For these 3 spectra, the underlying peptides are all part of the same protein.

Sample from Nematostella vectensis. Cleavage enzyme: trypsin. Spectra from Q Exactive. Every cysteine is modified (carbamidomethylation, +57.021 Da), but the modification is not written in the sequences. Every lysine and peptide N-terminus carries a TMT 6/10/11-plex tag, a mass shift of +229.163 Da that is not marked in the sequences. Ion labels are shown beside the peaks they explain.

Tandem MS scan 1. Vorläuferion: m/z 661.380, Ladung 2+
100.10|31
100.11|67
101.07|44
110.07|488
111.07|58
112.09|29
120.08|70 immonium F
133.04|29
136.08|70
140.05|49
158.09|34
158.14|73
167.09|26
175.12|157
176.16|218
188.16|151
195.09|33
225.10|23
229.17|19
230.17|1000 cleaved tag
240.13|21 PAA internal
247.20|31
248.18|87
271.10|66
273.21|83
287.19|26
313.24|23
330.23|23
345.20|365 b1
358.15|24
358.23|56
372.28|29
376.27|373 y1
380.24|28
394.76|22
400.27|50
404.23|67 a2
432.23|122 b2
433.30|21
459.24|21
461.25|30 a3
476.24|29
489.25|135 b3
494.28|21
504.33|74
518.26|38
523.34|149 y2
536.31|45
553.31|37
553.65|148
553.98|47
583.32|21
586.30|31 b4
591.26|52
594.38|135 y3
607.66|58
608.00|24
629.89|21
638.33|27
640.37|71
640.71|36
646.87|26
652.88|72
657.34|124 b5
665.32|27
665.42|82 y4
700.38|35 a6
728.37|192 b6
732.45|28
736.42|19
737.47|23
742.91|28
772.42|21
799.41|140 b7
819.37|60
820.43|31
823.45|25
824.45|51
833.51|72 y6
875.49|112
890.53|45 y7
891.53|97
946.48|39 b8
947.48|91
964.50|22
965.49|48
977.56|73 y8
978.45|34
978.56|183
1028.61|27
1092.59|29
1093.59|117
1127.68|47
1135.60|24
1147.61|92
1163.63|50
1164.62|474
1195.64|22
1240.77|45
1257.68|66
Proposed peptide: DSGPAAAFK
Estimated confidence: very strong

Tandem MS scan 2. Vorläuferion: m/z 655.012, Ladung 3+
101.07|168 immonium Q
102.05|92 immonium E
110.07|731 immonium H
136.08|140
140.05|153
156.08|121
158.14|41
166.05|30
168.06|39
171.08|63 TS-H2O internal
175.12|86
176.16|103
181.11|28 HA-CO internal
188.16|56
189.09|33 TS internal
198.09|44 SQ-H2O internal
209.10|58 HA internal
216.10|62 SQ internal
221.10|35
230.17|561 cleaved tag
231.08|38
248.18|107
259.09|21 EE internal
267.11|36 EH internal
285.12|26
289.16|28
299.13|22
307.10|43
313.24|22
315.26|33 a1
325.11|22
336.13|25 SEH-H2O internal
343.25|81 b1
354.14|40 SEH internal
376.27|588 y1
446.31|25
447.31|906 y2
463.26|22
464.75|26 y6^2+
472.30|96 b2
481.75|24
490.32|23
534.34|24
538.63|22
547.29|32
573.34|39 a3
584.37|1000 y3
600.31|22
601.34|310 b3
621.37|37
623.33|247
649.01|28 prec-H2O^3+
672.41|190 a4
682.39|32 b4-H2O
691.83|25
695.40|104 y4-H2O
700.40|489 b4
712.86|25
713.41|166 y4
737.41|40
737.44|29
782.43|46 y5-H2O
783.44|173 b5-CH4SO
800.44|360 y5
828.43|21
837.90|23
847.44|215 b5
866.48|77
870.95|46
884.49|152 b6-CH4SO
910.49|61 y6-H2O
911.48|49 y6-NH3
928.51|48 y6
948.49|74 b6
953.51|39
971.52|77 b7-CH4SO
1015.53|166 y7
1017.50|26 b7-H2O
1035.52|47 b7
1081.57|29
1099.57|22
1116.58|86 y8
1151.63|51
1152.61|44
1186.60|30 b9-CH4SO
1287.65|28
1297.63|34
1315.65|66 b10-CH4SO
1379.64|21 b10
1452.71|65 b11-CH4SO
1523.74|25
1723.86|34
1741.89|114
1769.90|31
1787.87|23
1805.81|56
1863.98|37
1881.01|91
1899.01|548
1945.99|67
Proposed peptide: LEEVM[+15.9949]TSQSEHAK
Estimated confidence: very strong

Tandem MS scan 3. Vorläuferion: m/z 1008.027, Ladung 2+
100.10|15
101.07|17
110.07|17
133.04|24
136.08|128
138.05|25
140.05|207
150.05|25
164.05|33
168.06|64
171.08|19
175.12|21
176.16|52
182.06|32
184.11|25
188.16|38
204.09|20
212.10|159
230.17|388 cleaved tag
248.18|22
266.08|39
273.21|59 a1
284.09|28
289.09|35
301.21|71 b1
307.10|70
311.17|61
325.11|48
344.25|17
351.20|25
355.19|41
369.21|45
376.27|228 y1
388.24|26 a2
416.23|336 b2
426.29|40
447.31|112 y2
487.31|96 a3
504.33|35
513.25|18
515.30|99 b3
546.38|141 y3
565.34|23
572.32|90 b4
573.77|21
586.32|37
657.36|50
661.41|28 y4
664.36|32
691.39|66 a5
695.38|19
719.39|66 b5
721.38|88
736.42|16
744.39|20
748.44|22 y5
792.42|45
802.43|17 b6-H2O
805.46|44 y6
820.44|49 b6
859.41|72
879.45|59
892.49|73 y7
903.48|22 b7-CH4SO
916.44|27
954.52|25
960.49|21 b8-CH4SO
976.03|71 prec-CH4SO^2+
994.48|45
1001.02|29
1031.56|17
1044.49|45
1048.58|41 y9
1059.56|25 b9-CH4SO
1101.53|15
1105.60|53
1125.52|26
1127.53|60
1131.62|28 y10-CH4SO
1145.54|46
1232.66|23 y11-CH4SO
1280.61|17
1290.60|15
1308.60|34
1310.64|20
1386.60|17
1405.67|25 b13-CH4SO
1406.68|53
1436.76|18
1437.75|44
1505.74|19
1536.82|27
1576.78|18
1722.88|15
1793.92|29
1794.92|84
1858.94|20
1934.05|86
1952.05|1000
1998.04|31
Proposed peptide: ADVGFTM[+15.9949]GVSGSDVAK
Estimated confidence: very strong

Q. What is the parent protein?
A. Calcium-transporting ATPase (NEMVEDRAFT_v1g166010, A7S3H9).

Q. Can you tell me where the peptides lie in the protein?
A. LEEVMTSQSEHAK (20-32), ADVGFTMGVSGSDVAK (744-759), DSGPAAAFK (1031-1039).

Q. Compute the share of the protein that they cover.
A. Coverage: 38 of 1075 residues, 4%.